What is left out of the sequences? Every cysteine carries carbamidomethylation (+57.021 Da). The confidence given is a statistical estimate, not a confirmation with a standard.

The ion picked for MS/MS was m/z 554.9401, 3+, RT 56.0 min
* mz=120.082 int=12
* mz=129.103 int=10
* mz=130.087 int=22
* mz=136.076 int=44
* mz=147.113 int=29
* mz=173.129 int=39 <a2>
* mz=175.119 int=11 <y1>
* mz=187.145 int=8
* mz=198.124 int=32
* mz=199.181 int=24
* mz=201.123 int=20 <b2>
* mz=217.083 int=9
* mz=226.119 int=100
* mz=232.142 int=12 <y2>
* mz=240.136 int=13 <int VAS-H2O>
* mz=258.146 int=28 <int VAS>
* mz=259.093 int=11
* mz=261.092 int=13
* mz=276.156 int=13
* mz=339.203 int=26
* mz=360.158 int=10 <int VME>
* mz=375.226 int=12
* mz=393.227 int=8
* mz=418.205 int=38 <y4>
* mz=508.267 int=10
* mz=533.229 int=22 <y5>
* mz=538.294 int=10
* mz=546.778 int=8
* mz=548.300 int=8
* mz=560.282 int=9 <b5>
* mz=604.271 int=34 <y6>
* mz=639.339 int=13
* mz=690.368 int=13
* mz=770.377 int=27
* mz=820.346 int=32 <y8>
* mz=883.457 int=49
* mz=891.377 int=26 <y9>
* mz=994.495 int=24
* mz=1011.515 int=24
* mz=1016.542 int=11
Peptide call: TVMEVIVASEADGEGR (0.99)
PTMs: none; Molecular formula: C68H115N19O27S; Calculated monoisotopic mass: 1661.7931 Da; Explained intensity: 34%; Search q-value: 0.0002; Protein match: Cyclic beta 1-2 glucan synthetase (BruAb1_0108, Q57FR0); Residues: 1656-1671; Protein's organism: Brucella abortus; Order taken from the database: T1-V2, M3-V5, I6-V7, S9-E10, G13-E14

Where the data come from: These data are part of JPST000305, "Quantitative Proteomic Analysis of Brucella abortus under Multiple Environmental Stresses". The sample was taken from Brucella abortus. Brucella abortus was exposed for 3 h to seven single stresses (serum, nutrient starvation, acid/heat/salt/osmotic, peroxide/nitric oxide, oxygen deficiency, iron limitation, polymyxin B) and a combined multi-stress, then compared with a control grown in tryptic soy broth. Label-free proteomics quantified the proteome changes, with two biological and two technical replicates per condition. Sample conditions: strain: 104-M; material: cells. Peptides were generated by digestion with trypsin. Data acquired on Q Exactive.